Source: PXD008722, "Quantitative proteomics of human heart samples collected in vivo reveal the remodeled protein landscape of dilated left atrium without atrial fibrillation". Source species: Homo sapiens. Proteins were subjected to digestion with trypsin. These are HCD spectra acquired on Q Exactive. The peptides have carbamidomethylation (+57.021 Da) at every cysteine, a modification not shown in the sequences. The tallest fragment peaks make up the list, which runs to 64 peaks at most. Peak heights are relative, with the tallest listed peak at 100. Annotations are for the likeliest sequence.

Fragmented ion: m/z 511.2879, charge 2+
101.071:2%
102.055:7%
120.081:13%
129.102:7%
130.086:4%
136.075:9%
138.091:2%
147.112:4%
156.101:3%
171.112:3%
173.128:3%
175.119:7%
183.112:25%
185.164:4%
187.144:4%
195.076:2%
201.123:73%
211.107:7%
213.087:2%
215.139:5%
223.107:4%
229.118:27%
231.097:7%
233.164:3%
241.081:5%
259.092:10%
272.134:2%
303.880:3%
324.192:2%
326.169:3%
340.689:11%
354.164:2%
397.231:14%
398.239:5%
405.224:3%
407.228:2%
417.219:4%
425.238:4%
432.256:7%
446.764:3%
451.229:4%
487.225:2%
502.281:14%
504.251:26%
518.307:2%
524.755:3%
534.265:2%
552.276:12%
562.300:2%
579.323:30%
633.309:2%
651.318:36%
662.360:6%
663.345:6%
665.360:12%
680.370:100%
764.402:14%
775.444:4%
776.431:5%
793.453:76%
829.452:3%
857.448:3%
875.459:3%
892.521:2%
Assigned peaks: {"102.055": "a1", "120.081": "F immonium", "129.102": "y1-H2O", "130.086": "y1-NH3", "147.112": "y1", "187.144": "IT-CO internal", "201.123": "a2", "211.107": "b2-H2O", "215.139": "IT internal", "229.118": "b2", "324.192": "b3-H2O", "340.689": "y5^2", "397.231": "y6^2", "405.224": "TFR internal", "425.238": "b4-H2O", "432.256": "y3", "446.764": "y7^2", "502.281": "p-H2O^2", "518.307": "ITFR internal", "534.265": "TFRE internal", "562.300": "y4-NH3", "579.323": "y4", "662.360": "y5-H2O", "663.345": "y5-NH3", "680.370": "y5", "775.444": "y6-H2O", "776.431": "y6-NH3", "793.453": "y6", "857.448": "b7-H2O", "875.459": "b7", "892.521": "y7"}
Proposed peptide: EVITFREK (high)
Modifications: none
Mass error: +0.8 ppm
Cleavages seen: 6 of 7
Protein: Adenylyl cyclase-associated protein 1 (CAP1, Q01518)
Order not shown by the fragments: R6-E7
Further peaks fit a co-eluting peptide: EEIFSQNR, 2+, precursor 511.75. Ions: y1 175.119, b2 259.092, y3 417.219, y4 504.251, y5 651.318, y6 764.402